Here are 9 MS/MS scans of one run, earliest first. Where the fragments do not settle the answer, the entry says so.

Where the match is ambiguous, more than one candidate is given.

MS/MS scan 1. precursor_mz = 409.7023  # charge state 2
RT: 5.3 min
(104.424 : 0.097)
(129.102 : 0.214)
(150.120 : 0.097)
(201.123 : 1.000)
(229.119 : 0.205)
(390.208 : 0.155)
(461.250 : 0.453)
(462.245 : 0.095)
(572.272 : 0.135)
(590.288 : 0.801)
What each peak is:
390.208,y3
461.250,y4
590.288,y5
229.119,b2
572.272,y5-18
201.123,a2
Best candidate: DLEASQR
Chance of being right: 0.99
Protein's organism: Eubacterium maltosivorans | Neutral mass: 817.390 Da

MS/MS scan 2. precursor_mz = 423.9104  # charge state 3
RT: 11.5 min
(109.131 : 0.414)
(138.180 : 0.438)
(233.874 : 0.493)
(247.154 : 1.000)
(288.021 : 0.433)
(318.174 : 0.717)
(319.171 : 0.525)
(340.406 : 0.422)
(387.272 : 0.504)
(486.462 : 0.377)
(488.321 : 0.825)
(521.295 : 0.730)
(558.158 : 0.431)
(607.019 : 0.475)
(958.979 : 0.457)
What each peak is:
387.272,y3
488.321,y4
521.295,b5
318.174,b6(2+)
Best candidate: IRGGHNFTLVR
Chance of being right: 0.90
Protein's organism: Eubacterium maltosivorans | Neutral mass: 1268.709 Da

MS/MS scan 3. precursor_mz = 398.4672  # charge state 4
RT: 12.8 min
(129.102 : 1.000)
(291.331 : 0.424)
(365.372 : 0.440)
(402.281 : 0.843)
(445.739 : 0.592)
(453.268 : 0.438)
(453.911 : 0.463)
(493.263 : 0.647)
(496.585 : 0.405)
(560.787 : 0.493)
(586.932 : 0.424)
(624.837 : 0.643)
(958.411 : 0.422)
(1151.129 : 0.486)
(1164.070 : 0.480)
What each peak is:
402.281,y3
445.739,y7(2+)
560.787,y9(2+)
624.837,y10(2+)
493.263,y12(3+)
Best candidate: LTQKTEEDMIKVR
Chance of being right: 0.90
Protein's organism: Eubacterium maltosivorans | Neutral mass: 1589.840 Da

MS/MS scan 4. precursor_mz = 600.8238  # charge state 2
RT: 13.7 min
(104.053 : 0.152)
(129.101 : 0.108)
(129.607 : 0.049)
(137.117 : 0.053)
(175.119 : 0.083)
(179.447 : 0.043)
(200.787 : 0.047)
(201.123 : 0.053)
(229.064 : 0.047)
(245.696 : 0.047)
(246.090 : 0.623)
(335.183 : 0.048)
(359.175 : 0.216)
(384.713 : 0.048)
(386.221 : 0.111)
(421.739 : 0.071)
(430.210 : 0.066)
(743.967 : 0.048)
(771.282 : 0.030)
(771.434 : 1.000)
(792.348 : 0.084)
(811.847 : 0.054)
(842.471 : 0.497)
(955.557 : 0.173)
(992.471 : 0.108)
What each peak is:
175.119,y1
771.434,y6
386.221,y6(2+)
842.471,y7
421.739,y7(2+)
955.557,y8
246.090,b2
359.175,b3
430.210,b4
229.064,b2-17
104.053,Imm-M
Best candidate: MNIAPEEIKR
Chance of being right: 0.90
Protein's organism: Eubacterium maltosivorans | Neutral mass: 1199.633 Da

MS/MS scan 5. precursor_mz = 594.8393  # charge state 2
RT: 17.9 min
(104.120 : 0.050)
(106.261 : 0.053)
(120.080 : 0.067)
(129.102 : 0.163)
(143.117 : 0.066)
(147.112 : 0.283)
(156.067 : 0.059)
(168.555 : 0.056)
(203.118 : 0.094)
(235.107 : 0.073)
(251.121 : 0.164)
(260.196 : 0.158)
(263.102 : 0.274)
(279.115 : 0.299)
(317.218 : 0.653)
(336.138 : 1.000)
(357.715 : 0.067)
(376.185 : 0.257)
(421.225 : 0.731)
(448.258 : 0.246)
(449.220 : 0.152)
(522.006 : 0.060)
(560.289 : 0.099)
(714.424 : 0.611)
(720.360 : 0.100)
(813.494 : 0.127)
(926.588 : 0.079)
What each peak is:
147.112,y1
714.424,y6
357.715,y6(2+)
813.494,y7
263.102,b2
376.185,b3
129.102,y1-18
235.107,a2
120.080,Imm-F
Best candidate: DFLVPSRVQK
Chance of being right: 0.90
Protein's organism: Eubacterium maltosivorans | Neutral mass: 1187.664 Da

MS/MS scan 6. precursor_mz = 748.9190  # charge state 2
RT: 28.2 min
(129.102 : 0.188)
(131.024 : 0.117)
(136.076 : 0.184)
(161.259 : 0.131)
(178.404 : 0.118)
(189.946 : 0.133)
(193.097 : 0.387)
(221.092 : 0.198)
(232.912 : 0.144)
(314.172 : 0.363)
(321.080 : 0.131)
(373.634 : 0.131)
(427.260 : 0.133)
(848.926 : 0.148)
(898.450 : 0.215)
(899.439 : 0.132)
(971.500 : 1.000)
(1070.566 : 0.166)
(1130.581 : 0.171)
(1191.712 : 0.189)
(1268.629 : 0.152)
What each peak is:
971.500,y8
1070.566,y9
314.172,b3
427.260,b4
Best candidate: LEAIVPVINNQMR
Chance of being right: 0.90
Protein's organism: Eubacterium maltosivorans | Neutral mass: 1495.823 Da

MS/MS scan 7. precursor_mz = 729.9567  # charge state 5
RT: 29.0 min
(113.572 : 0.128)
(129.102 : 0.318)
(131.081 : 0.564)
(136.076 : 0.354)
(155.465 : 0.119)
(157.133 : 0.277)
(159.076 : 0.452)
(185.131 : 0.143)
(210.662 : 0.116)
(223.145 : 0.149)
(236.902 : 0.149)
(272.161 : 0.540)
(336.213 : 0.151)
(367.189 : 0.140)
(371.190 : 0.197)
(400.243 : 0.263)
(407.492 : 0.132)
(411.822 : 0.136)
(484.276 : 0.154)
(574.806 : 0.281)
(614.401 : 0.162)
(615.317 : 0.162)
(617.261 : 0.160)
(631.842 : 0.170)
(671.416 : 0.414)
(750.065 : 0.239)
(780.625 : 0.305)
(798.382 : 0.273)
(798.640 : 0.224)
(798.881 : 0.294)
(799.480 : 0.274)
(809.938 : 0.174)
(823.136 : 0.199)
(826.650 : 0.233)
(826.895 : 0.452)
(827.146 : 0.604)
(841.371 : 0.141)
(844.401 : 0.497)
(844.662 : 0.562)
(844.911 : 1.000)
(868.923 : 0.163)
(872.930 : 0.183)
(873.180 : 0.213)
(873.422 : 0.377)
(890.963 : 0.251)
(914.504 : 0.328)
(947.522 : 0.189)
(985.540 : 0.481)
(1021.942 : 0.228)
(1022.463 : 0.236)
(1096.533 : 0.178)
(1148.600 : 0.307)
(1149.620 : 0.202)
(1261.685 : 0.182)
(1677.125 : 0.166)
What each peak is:
614.401,y5
671.416,y6
336.213,y6(2+)
799.480,y7
400.243,y7(2+)
914.504,y8
985.540,y9
1148.600,y10
574.806,y10(2+)
1261.685,y11
890.963,y15(2+)
750.065,y19(3+)
159.076,b2
272.161,b3
1022.463,b10
131.081,a2
136.076,Imm-Y
Best candidate: SALANAENNHNM(+15.99)DPEKLYIDQIYADQGPTLKR
Chance of being right: 0.90
Protein's organism: Eubacterium maltosivorans | Neutral mass: 3644.747 Da

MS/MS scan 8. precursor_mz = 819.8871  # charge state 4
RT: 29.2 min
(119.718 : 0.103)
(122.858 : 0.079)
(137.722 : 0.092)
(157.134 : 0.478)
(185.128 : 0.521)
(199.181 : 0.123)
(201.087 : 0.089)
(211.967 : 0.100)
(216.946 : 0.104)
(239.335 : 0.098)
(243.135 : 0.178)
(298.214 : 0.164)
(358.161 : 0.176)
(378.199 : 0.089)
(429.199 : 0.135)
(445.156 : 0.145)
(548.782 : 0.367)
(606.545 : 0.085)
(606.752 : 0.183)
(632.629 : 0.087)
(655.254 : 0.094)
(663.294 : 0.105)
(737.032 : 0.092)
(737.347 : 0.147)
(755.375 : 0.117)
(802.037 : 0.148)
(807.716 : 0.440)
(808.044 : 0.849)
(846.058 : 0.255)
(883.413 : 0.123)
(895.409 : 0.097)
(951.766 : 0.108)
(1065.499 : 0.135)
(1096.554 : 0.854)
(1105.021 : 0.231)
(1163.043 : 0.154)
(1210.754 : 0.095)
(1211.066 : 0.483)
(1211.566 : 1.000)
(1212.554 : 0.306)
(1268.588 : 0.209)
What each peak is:
755.375,y6
378.199,y6(2+)
1096.554,y9
548.782,y9(2+)
1105.021,y19(2+)
737.032,y19(3+)
1211.066,y21(2+)
807.716,y21(3+)
185.128,b2
298.214,b3
157.134,a2
201.087,internal AE
243.135,internal IE
358.161,internal IED
429.199,internal IEDA
445.156,internal EDAE
808.044,y21(3+) M+1
1211.566,y21(2+) M+1
Best candidate: ALIEDAENPDSENDFGHNVIPMLHEEGKR
Chance of being right: 0.60
Neutral mass: 3275.519 Da

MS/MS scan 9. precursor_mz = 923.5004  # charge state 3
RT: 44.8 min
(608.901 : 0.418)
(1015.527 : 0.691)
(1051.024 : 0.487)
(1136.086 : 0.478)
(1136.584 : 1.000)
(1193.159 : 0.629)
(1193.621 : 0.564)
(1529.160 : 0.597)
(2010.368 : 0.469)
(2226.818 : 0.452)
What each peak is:
1015.527,y18(2+)
1051.024,y19(2+)
1136.086,y21(2+)
1136.584,y21(2+) M+1
Best candidate: TIGILGLAPDFGTDDLREAPSLDIIR
Chance of being right: 0.60
Neutral mass: 2767.479 Da

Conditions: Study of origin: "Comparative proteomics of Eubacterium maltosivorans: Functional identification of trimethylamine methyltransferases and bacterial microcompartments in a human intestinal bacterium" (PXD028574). Material from Eubacterium maltosivorans was analysed. Sample details: material: cells; medium: basal medium with 2.5 g/L peptone and 2.5 g/L yeast extract; treatment: carnitine; dose: 20 mM; time: late exponential phase. Proteolysis was carried out with trypsin. The spectra come from Orbitrap Exploris 480, and fragmentation was by HCD.